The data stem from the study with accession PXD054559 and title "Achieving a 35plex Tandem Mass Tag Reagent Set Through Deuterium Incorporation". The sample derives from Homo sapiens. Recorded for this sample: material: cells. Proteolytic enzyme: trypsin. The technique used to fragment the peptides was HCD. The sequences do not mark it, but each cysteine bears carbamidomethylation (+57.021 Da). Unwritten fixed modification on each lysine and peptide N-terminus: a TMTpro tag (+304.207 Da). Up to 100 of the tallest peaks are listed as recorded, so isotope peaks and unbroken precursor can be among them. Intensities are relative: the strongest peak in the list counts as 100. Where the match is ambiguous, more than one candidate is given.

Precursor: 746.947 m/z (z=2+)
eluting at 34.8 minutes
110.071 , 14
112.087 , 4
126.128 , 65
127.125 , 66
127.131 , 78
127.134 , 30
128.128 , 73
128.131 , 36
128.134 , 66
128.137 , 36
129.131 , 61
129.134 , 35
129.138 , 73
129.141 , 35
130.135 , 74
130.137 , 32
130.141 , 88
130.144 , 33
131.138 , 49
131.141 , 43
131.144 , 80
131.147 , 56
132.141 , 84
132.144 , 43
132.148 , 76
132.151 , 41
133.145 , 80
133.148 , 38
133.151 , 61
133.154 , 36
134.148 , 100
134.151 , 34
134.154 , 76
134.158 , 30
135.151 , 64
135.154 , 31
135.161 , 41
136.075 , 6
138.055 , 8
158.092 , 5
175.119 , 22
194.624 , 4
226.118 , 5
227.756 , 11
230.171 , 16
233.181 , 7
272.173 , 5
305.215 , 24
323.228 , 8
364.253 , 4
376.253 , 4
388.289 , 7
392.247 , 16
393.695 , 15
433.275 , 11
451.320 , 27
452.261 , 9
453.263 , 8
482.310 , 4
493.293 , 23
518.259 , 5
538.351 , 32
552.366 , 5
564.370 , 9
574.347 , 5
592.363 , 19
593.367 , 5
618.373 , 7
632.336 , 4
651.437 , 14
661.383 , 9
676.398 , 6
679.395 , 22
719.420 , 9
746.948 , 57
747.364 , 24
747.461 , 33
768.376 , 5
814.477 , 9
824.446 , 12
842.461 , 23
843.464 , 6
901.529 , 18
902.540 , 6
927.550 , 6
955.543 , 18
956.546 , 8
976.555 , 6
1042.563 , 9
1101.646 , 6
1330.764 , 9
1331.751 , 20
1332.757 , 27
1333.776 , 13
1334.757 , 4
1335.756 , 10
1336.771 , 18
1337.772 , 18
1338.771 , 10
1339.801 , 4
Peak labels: 451.320 [y1 +K]; 538.351 [y2 +S]; 651.437 [y3 +I]; 901.529 [y5 +SY]; 1101.646 [y7 +TV]; 392.247 [b1 +S]; 493.293 [b2 +T]; 592.363 [b3 +V]; 679.395 [b4 +S]; 842.461 [b5 +Y]; 955.543 [b6 +I]; 1042.563 [b7 +S]; 574.347 [b3-18]; 661.383 [b4-18]; 824.446 [b5-18]; 364.253 [a1]; 564.370 [a3]; 927.550 [a6]; 746.948 [p(2+)]; 136.075 [immonium Y]; 305.215 [tag ion]; 126.128 [reporter ion]; 127.125 [reporter ion]; 127.131 [reporter ion]; 127.134 [reporter ion]; 128.128 [reporter ion]; 128.131 [reporter ion]; 128.134 [reporter ion]; 128.137 [reporter ion]; 129.131 [reporter ion]; 129.134 [reporter ion]; 129.138 [reporter ion]; 129.141 [reporter ion]; 130.135 [reporter ion]; 130.137 [reporter ion]; 130.141 [reporter ion]; 130.144 [reporter ion]; 131.138 [reporter ion]; 131.141 [reporter ion]; 131.144 [reporter ion]; 131.147 [reporter ion]; 132.141 [reporter ion]; 132.144 [reporter ion]; 132.148 [reporter ion]; 132.151 [reporter ion]; 133.145 [reporter ion]; 133.148 [reporter ion]; 133.151 [reporter ion]; 133.154 [reporter ion]; 134.148 [reporter ion]; 134.151 [reporter ion]; 134.154 [reporter ion]; 134.158 [reporter ion]; 135.151 [reporter ion]; 135.154 [reporter ion]; 135.161 [reporter ion]; 593.367 [b3 13C]; 843.464 [b5 13C]; 902.540 [y5 13C]; 956.546 [b6 13C]
Likeliest peptide: STVSYISK [very high, 99%]
Explained intensity: 85%
Bonds covered: 7 of 7
From protein: Small subunit processome component 20 homolog (UTP20, O75691)
Order taken from the database: none